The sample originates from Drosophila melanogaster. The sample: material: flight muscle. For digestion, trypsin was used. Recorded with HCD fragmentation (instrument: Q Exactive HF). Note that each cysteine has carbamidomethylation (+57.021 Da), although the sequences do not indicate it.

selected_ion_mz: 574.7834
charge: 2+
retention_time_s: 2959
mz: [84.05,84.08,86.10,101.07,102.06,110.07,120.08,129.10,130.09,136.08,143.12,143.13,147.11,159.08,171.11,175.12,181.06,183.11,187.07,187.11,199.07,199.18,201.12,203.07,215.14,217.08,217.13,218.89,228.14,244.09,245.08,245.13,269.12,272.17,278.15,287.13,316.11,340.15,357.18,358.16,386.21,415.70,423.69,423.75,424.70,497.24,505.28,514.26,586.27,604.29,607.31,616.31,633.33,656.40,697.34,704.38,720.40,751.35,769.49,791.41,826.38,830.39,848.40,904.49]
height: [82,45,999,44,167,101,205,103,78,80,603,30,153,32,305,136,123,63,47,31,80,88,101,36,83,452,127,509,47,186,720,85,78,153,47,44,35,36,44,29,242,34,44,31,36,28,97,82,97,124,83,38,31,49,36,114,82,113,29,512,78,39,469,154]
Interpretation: DEISAQNLMK (secure)
Elemental formula: C47H81N13O18S; Monoisotopic mass: 1147.5543 Da; Share of listed intensity explained: 44%; Observed mass: 1147.552 Da
Labelled peaks:
84.05  imm. E-H2O
84.08  imm. K-NH3
86.10  imm. L/I
101.07  imm. Q
102.06  imm. E
129.10  y1-H2O
130.09  y1-NH3
147.11  y1
217.08  a2
245.08  b2
269.12  SAQ-H2O internal
278.15  y2
287.13  SAQ internal
340.15  b3-H2O
358.16  b3
505.28  y4
704.38  y6
791.41  y7
904.49  y8